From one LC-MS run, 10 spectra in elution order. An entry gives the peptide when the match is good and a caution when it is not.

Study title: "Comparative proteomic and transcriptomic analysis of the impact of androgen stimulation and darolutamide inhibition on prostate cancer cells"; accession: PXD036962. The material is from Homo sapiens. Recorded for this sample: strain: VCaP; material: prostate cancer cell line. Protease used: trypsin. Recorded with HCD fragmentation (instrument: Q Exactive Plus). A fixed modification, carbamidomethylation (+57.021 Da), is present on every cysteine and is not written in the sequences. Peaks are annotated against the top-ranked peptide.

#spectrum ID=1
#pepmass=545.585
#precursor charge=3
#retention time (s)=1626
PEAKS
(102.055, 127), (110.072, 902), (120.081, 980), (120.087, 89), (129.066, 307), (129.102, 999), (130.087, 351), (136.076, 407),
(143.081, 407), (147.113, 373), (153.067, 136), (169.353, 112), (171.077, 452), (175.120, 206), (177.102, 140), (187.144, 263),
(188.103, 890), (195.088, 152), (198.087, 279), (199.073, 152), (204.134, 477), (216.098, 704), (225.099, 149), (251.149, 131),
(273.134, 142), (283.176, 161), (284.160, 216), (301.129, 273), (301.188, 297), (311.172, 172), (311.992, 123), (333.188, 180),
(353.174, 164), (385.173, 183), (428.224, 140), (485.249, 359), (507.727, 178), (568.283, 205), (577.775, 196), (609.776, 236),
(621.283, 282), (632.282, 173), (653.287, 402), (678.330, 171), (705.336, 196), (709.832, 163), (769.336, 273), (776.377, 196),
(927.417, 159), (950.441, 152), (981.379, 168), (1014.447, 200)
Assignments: 147.113 [y1], 204.134 [y2], 428.224 [y4], 485.249 [y5], 632.282 [y6], 769.336 [y7], 385.173 [y7(2+)], 927.417 [y9], 1014.447 [y10], 507.727 [y10(2+)], 609.776 [y12(2+)], 653.287 [y13(2+)], 709.832 [y14(2+)], 216.098 [b2], 129.102 [y1-H2O], 130.087 [y1-NH3], 568.283 [y6-CH4SO], 353.174 [y7-CH4SO(2+)], 776.377 [y8-CH4SO], 950.441 [y10-CH4SO], 577.775 [y12-CH4SO(2+)], 621.283 [y13-CH4SO(2+)], 198.087 [b2-H2O], 199.073 [b2-NH3], 311.172 [b3-H2O], 188.103 [a2], 301.188 [a3], 195.088 [internal HG], 225.099 [internal SH], 110.072 [imm H], 120.081 [imm F]
Likeliest peptide: NTLSGFSSAHM(ox)GSHGK selected as M+1, 99%
Chemical formula: C67H104N22O24S | Theoretical neutral mass: 1632.7315 Da | Intensity explained: 71% | Bond coverage: 11 of 15 | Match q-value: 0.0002 | Taxon: Homo sapiens | Neutral mass: 1633.733 Da (M+1 peak)

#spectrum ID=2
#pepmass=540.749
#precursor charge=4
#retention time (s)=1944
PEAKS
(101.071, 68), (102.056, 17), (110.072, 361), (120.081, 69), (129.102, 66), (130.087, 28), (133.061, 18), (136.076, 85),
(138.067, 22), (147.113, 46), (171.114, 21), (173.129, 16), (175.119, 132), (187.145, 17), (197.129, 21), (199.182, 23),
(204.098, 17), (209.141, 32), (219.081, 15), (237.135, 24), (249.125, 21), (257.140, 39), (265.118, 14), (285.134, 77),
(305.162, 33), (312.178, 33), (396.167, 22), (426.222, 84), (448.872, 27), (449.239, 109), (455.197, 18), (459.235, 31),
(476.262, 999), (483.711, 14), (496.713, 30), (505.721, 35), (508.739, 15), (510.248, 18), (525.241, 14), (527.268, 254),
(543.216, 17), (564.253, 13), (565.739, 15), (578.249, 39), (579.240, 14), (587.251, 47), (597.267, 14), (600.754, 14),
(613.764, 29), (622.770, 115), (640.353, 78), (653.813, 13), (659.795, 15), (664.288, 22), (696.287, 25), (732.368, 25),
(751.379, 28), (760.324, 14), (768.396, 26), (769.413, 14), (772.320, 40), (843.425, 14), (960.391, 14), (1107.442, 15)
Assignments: 175.119 [y1], 312.178 [y2], 426.222 [y3], 527.268 [y4], 640.353 [y5], 285.134 [b2], 543.216 [b4], 772.320 [b6], 455.197 [b7(2+)], 505.721 [b8(2+)], 587.251 [b9(2+)], 622.770 [b10(2+)], 696.287 [b11(2+)], 760.324 [b12(2+)], 510.248 [y4-NH3], 751.379 [y6-NH3], 396.167 [b3-H2O], 496.713 [b8-H2O(2+)], 578.249 [b9-H2O(2+)], 613.764 [b10-H2O(2+)], 257.140 [a2], 219.081 [internal AM(ox)], 265.118 [internal TY], 101.071 [imm Q], 102.056 [imm E], 110.072 [imm H], 120.081 [imm F], 136.076 [imm Y]
Likeliest peptide: HFEETQHTYAM(ox)QLTNHR selected as M+1, 99%
Chemical formula: C92H135N29O30S | Theoretical neutral mass: 2157.9650 Da | Intensity explained: 49% | Bond coverage: 13 of 16 | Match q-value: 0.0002 | Taxon: Homo sapiens | Neutral mass: 2158.967 Da (M+1 peak)

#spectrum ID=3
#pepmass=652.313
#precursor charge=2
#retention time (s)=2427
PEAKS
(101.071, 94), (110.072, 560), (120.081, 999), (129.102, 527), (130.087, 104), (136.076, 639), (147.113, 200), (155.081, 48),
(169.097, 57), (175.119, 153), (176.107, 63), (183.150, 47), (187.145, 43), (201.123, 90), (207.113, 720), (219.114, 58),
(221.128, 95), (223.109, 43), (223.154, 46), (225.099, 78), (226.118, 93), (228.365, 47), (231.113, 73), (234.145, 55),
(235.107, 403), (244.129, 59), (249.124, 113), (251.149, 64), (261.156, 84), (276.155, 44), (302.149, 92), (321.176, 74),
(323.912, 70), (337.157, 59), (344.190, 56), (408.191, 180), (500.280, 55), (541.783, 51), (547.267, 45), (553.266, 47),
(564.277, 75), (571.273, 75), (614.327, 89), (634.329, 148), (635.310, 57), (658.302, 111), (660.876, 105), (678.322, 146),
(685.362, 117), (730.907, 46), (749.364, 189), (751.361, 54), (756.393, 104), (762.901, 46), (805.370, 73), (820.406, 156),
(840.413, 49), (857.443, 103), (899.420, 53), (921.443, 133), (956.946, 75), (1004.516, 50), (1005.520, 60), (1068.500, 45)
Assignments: 147.113 [y1], 261.156 [y2], 408.191 [y3], 564.277 [y5], 678.322 [y6], 749.364 [y7], 820.406 [y8], 921.443 [y9], 235.107 [b2], 129.102 [y1-H2O], 130.087 [y1-NH3], 244.129 [y2-NH3], 344.190 [y3-CH4SO], 500.280 [y5-CH4SO], 614.327 [y6-CH4SO], 685.362 [y7-CH4SO], 857.443 [y9-CH4SO], 1004.516 [y10-CH4SO], 207.113 [a2], 221.128 [internal FT-CO], 231.113 [internal FT-H2O], 249.124 [internal FT], 120.081 [imm F], 136.076 [imm Y], 1005.520 [y10-CH4SO 13C]
Likeliest peptide: AYFTAANGVM(ox)NK selected as M+1, 99%
Chemical formula: C57H87N15O18S | Theoretical neutral mass: 1301.6074 Da | Intensity explained: 63% | Bond coverage: 9 of 11 | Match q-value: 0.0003 | Taxon: Homo sapiens | Neutral mass: 1302.611 Da (M+1 peak)

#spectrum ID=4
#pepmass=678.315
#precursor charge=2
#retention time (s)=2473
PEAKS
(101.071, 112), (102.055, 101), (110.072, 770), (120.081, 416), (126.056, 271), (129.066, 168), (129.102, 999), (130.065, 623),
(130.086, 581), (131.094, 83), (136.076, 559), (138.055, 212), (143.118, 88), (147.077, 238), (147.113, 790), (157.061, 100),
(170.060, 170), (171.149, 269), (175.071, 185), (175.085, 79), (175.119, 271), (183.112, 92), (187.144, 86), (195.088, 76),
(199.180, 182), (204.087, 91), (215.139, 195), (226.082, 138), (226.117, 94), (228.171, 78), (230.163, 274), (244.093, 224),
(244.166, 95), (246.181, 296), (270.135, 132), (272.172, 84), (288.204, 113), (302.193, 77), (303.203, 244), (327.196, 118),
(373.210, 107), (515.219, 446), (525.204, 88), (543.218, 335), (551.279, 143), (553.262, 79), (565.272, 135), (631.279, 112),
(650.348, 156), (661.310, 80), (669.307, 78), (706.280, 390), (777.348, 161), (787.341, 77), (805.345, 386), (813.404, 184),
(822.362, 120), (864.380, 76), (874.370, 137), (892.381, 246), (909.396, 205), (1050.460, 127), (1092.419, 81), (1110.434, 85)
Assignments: 147.113 [y1], 246.181 [y2], 551.279 [y4], 650.348 [y5], 813.404 [y6], 175.071 [b2], 543.218 [b6], 706.280 [b7], 805.345 [b8], 892.381 [b9], 1110.434 [b10], 129.102 [y1-H2O], 130.086 [y1-NH3], 228.171 [y2-H2O], 157.061 [b2-H2O], 244.093 [b3-H2O], 525.204 [b6-H2O], 787.341 [b8-H2O], 874.370 [b9-H2O], 1092.419 [b10-H2O], 147.077 [a2], 515.219 [a6], 777.348 [a8], 864.380 [a9], 669.307 [prec-H2O(2+)], 195.088 [internal GH], 110.072 [imm H], 136.076 [imm Y]
Likeliest peptide: SSSSGHYVSW(diox)VK, 90%
Chemical formula: C59H86N16O21 | Theoretical neutral mass: 1354.6153 Da | Intensity explained: 58% | Bond coverage: 7 of 11 | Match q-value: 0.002 | Taxon: Homo sapiens | Neutral mass: 1354.615 Da

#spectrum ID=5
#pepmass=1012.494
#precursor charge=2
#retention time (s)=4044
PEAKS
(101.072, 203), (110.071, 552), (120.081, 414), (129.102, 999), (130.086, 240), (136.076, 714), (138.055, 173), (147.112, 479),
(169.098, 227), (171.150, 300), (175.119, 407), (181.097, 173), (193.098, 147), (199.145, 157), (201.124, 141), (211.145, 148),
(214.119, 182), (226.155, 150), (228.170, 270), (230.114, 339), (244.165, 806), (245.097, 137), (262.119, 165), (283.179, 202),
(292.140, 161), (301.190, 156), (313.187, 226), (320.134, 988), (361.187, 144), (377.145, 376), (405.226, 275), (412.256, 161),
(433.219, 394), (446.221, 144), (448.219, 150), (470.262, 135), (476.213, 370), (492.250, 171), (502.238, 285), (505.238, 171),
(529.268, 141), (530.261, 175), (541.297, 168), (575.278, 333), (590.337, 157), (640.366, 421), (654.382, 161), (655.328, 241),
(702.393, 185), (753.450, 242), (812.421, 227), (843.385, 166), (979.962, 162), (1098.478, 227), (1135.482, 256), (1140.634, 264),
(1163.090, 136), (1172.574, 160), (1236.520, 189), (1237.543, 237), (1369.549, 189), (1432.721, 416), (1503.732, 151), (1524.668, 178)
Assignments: 147.112 [y1], 244.165 [y2], 446.221 [y4], 1135.482 [y10], 1236.520 [y11], 199.145 [b2], 313.187 [b4], 575.278 [b6], 129.102 [y1-H2O], 130.086 [y1-NH3], 226.155 [y2-H2O], 171.150 [a2], 228.170 [a3], 214.119 [internal VGG], 262.119 [internal GGF], 361.187 [internal VGGF], 377.145 [internal GGFD], 120.081 [imm F]
Likeliest peptide: VVGGFDVLTAM(ox)ENVESDPK selected as M+1, 85%
Chemical formula: C87H139N21O32S | Theoretical neutral mass: 2021.9616 Da | Intensity explained: 34% | Bond coverage: 8 of 18 | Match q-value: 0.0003 | Taxon: Homo sapiens | Neutral mass: 2022.973 Da (M+1 peak)

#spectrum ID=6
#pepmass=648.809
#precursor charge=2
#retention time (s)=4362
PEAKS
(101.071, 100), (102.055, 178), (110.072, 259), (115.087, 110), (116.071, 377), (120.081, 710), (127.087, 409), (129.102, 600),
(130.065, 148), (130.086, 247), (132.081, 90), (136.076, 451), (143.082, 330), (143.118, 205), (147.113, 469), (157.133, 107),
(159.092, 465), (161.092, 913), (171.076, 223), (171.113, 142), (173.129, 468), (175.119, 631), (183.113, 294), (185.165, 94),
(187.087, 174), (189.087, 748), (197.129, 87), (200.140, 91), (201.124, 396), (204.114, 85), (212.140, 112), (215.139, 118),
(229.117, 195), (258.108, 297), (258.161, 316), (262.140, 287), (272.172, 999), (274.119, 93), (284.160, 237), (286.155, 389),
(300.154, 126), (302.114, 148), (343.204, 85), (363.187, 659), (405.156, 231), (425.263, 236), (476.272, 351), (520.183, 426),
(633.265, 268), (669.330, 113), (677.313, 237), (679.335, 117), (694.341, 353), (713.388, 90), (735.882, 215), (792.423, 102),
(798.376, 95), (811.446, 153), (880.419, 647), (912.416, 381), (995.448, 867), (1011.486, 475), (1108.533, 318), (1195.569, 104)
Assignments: 147.113 [y1], 262.140 [y2], 363.187 [y3], 476.272 [y4], 694.341 [y5], 880.419 [y6], 995.448 [y7], 1108.533 [y8], 1195.569 [y9], 189.087 [b2], 129.102 [y1-H2O], 130.086 [y1-NH3], 677.313 [y5-NH3], 171.076 [b2-H2O], 284.160 [b3-H2O], 161.092 [a2], 520.183 [internal DWW(diox)], 633.265 [internal LDWW(diox)], 159.092 [imm W]
Likeliest peptide: TSLDWW(diox)ITDK, 90%
Chemical formula: C59H85N13O20 | Theoretical neutral mass: 1295.6034 Da | Intensity explained: 43% | Bond coverage: 9 of 9 | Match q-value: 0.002 | Taxon: Homo sapiens | Neutral mass: 1295.603 Da

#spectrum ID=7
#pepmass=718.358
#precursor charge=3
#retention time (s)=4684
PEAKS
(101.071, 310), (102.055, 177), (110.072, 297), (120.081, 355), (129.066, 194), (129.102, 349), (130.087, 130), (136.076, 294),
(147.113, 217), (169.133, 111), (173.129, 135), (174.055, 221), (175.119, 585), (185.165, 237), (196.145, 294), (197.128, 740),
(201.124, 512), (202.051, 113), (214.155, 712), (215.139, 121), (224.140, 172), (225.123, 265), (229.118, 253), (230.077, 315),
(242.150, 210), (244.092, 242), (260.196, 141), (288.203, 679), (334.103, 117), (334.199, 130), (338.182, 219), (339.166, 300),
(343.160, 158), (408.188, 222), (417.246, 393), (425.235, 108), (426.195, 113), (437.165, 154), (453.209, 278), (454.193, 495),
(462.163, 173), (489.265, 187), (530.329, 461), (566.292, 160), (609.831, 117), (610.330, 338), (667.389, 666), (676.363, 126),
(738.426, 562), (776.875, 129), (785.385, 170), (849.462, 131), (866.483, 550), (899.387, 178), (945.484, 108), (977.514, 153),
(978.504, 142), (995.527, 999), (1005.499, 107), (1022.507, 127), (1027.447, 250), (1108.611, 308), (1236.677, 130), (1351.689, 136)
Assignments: 175.119 [y1], 288.203 [y2], 417.246 [y3], 530.329 [y4], 667.389 [y5], 334.199 [y5(2+)], 738.426 [y6], 866.483 [y7], 995.527 [y8], 1108.611 [y9], 1236.677 [y10], 1351.689 [y11], 785.385 [y12(2+)], 242.150 [b2], 849.462 [y7-NH3], 425.235 [y7-NH3(2+)], 977.514 [y8-H2O], 978.504 [y8-NH3], 489.265 [y8-H2O(2+)], 609.831 [y10-H2O(2+)], 610.330 [y10-NH3(2+)], 776.875 [y12-NH3(2+)], 224.140 [b2-H2O], 225.123 [b2-NH3], 338.182 [b3-H2O], 339.166 [b3-NH3], 453.209 [b4-H2O], 454.193 [b4-NH3], 566.292 [b5-H2O], 899.387 [b7-H2O], 1027.447 [b8-H2O], 101.071 [a1], 214.155 [a2], 201.124 [internal DL-CO], 229.118 [internal DL], 230.077 [internal ND], 244.092 [internal DQ], 334.103 [internal W(diox)D], 343.160 [internal LND], 462.163 [internal W(diox)DQ], 102.055 [imm E], 110.072 [imm H]
Likeliest peptide: QLNDLW(diox)DQIEQAHLELR, 90%
Chemical formula: C93H145N27O32 | Theoretical neutral mass: 2152.0549 Da | Intensity explained: 74% | Bond coverage: 13 of 16 | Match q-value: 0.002 | Taxon: Homo sapiens | Neutral mass: 2152.052 Da

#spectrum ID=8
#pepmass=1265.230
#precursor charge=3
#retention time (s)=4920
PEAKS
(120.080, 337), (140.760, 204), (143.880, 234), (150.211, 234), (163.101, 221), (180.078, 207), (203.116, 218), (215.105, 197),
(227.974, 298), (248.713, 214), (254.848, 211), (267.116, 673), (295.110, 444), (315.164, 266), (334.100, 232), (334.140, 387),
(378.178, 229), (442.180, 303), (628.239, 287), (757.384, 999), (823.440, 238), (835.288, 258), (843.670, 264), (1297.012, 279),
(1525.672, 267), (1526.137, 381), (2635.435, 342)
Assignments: 757.384 [y7], 1525.672 [y26(2+)], 295.110 [b2], 442.180 [b3], 628.239 [b5], 315.164 [y3-NH3], 378.178 [b3-CH4SO], 267.116 [a2], 334.140 [internal FDA], 120.080 [imm F]
Likeliest peptide: M(ox)FFDALYDEDVVKEDAFYSWESSKDPAEQQGK selected as M+3, 60%
Neutral mass: 3792.668 Da (M+3 peak)

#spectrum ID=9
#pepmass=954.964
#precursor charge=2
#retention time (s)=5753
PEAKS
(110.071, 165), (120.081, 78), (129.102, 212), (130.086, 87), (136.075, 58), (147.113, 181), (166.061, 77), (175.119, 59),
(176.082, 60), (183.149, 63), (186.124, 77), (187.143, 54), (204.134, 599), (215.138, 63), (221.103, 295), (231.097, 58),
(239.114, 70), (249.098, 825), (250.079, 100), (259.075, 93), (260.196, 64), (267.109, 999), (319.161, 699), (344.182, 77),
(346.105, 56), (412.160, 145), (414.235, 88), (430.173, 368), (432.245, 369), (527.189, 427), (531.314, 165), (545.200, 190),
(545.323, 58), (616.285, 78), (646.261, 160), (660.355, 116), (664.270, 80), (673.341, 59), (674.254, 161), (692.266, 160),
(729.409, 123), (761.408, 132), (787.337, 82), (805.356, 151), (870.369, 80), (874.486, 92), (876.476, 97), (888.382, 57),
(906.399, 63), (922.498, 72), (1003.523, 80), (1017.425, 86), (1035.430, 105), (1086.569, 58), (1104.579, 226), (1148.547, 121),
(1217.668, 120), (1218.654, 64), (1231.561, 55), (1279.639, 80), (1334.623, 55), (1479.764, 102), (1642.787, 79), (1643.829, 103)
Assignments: 147.113 [y1], 204.134 [y2], 319.161 [y3], 432.245 [y4], 531.314 [y5], 660.355 [y6], 761.408 [y7], 874.486 [y8], 1003.523 [y9], 1104.579 [y10], 1217.668 [y11], 1479.764 [y13], 267.109 [b2], 430.173 [b3], 545.200 [b4], 692.266 [b5], 805.356 [b6], 906.399 [b7], 1035.430 [b8], 129.102 [y1-H2O], 130.086 [y1-NH3], 186.124 [y2-H2O], 414.235 [y4-H2O], 1086.569 [y10-H2O], 249.098 [b2-H2O], 412.160 [b3-H2O], 527.189 [b4-H2O], 674.254 [b5-H2O], 787.337 [b6-H2O], 888.382 [b7-H2O], 1017.425 [b8-H2O], 1231.561 [b10-H2O], 616.285 [b10-H2O(2+)], 239.114 [a2], 664.270 [a5], 187.143 [internal LT-CO], 215.138 [internal LT], 231.097 [internal TE], 344.182 [internal LTE], 110.071 [imm H], 120.081 [imm F], 136.075 [imm Y]
Likeliest peptide: EHYDFLTELTEVLN(deam)GK, 99%
Chemical formula: C86H129N19O30 | Theoretical neutral mass: 1907.9153 Da | Intensity explained: 80% | Bond coverage: 14 of 15 | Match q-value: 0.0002 | Taxon: Homo sapiens | Neutral mass: 1907.913 Da

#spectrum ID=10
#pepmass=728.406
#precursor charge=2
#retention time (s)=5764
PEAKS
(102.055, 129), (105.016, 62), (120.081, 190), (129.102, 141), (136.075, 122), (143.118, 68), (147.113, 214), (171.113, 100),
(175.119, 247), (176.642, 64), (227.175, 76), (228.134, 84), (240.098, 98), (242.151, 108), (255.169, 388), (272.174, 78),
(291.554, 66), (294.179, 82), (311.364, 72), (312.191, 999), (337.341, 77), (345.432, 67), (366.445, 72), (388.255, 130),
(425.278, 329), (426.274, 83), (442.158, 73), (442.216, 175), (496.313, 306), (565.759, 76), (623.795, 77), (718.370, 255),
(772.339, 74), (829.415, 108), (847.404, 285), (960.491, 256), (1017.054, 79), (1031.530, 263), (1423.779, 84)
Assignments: 147.113 [y1], 388.255 [y4], 718.370 [y7], 847.404 [y8], 960.491 [y9], 1031.530 [y10], 255.169 [b2], 312.191 [b3], 425.278 [b4], 496.313 [b5], 129.102 [y1-H2O], 829.415 [y8-H2O], 294.179 [b3-H2O], 227.175 [a2], 143.118 [internal LG-CO], 171.113 [internal LG], 242.151 [internal GLA], 102.055 [imm E]
Likeliest peptide: (fo)-ILGLAIESQDAGIK, 90%
Chemical formula: C64H110N16O22 | Theoretical neutral mass: 1454.7981 Da | Intensity explained: 68% | Bond coverage: 8 of 13 | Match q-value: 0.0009 | Taxon: Homo sapiens | Neutral mass: 1454.797 Da